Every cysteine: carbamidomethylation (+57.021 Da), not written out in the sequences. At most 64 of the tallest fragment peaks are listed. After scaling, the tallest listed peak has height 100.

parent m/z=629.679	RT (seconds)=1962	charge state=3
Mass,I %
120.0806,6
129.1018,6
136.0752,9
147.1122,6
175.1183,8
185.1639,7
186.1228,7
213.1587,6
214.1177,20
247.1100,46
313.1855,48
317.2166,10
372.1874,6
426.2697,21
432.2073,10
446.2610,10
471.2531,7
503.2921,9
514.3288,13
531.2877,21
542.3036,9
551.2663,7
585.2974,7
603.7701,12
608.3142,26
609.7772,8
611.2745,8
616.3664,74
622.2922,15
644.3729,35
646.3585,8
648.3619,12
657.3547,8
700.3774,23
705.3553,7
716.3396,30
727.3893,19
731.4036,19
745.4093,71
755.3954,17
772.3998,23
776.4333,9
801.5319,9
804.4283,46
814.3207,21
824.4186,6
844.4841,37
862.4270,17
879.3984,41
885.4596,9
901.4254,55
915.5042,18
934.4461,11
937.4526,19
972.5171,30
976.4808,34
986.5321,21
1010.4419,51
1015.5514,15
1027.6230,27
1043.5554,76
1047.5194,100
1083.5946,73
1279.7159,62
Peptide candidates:
#1 SANVVHPVPAAVEGLEGLK [firm]
Modified residues: none; Chemical formula: C84H139N23O26; Share of listed intensity explained: 48%; Bonds covered: 13 of 18; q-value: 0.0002; Measured neutral mass: 1886.015 Da; Residues the ladder does not order: S1-V4, G14-L15, G17-L18
Fragment annotation: 1043.56 -> b11, 616.37 -> y6, 1083.59 -> y11, 745.41 -> y7, 1279.72 -> y13, 313.19 -> NVV internal, 804.43 -> b8, 844.48 -> y8, 972.52 -> b10, 608.31 -> b6, 700.38 -> y14-NH3 2+, 986.53 -> y10, 214.12 -> NV internal, 727.39 -> y7-H2O, 915.50 -> y9, 317.22 -> y3, 446.26 -> y4, 542.30 -> y11 2+, 776.43 -> a8, 186.12 -> NV-CO internal, 471.25 -> b5, 705.36 -> b7, 147.11 -> y1, 372.19 -> b4, 129.10 -> y1-H2O

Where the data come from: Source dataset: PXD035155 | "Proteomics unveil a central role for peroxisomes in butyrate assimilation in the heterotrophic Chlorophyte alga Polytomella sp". The biological source of the sample is Polytomella sp. SAG 198.80. Conditions of this sample: strain: SAG 198.80; material: cells; medium: HBP medium with butyrate (1 gC/L); time: exponential growth phase. Proteins were proteolysed with trypsin. Run on Q Exactive HF.